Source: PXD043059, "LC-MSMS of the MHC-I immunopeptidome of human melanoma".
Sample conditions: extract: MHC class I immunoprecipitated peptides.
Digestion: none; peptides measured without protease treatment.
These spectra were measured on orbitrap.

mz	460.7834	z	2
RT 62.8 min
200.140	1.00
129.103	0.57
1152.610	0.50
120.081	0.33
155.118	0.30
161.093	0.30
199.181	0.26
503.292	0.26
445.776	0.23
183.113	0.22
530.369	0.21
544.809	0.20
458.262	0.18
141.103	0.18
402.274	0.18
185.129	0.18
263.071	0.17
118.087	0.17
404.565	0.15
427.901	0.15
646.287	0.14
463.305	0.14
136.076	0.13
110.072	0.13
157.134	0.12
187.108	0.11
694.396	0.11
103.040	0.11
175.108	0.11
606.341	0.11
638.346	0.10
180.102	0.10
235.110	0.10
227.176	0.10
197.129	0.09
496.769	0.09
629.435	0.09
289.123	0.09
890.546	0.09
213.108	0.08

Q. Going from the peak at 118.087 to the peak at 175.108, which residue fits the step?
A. The spacing comes out at 57.021. That corresponds to glycine (G), residue mass 57.021.

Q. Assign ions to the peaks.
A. 118.087 is y1 +V | 175.108 is y2 +G | 458.262 is y5 +PVS | 694.396 is y7 +VH | 227.176 is b2 +LL | 463.305 is b4 +VH | 199.181 is a2 | 110.072 is immonium H

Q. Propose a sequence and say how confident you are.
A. {"LLVHPVSGV": "firm"}
Probably co-isolated: NIM(+15.99)DFNVKKLAA, charge 3, m/z 460.58; its peaks: 161.093 is y2 | 402.274 is y4 | 530.369 is y5 | 629.435 is y6 | 890.546 is y8 | 1152.610 is y10